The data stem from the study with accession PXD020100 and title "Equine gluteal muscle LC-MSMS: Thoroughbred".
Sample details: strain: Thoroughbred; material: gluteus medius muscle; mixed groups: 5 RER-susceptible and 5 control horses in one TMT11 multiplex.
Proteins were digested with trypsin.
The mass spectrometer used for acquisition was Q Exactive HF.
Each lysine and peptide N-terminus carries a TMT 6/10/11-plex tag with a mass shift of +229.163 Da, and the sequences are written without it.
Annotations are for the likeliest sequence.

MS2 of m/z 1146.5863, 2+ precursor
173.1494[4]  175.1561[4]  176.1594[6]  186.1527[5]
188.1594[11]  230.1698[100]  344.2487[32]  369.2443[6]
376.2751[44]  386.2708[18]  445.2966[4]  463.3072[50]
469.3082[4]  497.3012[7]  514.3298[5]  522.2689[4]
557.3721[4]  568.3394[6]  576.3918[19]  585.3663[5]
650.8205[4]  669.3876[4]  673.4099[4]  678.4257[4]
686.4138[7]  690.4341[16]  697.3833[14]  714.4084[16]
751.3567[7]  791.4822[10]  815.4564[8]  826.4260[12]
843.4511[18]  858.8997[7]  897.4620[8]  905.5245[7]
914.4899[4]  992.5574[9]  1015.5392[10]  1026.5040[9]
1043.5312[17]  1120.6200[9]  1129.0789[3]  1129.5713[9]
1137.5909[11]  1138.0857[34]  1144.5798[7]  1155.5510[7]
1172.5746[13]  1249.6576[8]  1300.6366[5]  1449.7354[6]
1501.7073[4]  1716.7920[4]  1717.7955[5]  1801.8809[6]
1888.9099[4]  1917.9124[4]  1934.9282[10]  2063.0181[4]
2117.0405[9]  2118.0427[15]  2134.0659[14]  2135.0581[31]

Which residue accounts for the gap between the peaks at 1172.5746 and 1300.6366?
Gap: 128.0620 | Match: glutamine (Q) | Residue mass: 128.0586

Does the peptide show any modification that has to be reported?
Negative.

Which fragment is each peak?
376.2751 y1; 463.3072 y2; 576.3918 y3; 690.4341 y4; 791.4822 y5; 905.5245 y6; 992.5574 y7; 1120.6200 y8; 1249.6576 y9; 1449.7354 y11; 386.2708 b1; 514.3298 b2; 585.3663 b3; 714.4084 b4; 843.4511 b5; 914.4899 b6; 1043.5312 b7; 1172.5746 b8; 1300.6366 b9; 650.8205 b9(2+); 1501.7073 b11; 751.3567 b11(2+); 1716.7920 b13; 858.8997 b13(2+); 445.2966 y2-18; 673.4099 y4-17; 1888.9099 y15-18; 497.3012 b2-17; 568.3394 b3-17; 697.3833 b4-17; 826.4260 b5-17; 897.4620 b6-17; 1026.5040 b7-17; 1155.5510 b8-17; 557.3721 a3; 686.4138 a4; 815.4564 a5; 1015.5392 a7; 1144.5798 a8; 1137.5909 precursor-18(2+); 1138.0857 precursor-17(2+); 230.1698 cleaved tag; 1717.7955 b13+i

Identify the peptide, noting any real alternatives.
RQAEEAEEQSNTNLSK
Posterior probability: 99%

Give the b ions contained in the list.
b1, b2, b3, b4, b5, b6, b7, b8, b9, b11 and b13.

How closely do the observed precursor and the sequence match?
theoretical_mz=1146.5952; error=-7.8 ppm.

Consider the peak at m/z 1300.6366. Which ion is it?
m/z 1300.6366 is identified as b9, representing the first 9 residues (RQAEEAEEQ), charge 1+.